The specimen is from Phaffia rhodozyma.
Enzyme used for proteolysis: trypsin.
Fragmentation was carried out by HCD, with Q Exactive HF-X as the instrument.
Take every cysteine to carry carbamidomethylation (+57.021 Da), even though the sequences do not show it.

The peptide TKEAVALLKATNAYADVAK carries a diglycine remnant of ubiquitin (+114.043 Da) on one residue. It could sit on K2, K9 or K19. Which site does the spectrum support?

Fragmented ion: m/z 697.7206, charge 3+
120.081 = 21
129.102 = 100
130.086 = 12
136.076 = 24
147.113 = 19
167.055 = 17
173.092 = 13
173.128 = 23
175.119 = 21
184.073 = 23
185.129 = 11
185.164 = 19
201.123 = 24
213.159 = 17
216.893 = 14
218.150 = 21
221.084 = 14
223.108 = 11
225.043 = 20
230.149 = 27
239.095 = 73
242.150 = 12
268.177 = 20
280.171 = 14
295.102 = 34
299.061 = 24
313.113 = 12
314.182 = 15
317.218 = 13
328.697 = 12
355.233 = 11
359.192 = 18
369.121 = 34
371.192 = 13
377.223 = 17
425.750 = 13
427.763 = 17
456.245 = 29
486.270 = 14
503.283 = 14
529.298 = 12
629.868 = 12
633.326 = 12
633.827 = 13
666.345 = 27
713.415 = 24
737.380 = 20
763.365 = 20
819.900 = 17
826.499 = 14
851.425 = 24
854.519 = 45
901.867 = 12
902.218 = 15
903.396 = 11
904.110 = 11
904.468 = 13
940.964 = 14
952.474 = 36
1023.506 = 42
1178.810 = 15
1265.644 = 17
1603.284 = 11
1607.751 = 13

The modification must be on K9, not on K2, to fit b2 at 230.149, b3 at 359.192 and y11 at 1265.644. The signal assigned to y6 at 666.345, y9 at 952.474 and y10 at 1023.506 is compatible with K9 and not with K19. The modification is located at K9, i.e. TKEAVALLK[+114.0429]ATNAYADVAK.

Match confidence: 99%
Ions assigned:
y1-H2O	129.102
y1-NH3	130.086
immonium Y	136.076
y1	147.113
y2-NH3	201.123
y2	218.150
b2	230.149
int. AVA	242.150
y3	317.218
int. AVAL	355.233
b3	359.192
int. EAVA	371.192
y5	503.283
b5	529.298
y11^2+	633.326
y11^2+ 13C	633.827
y6	666.345
b7	713.415
y7	737.380
b8	826.499
y8	851.425
y9	952.474
y10	1023.506
y11	1265.644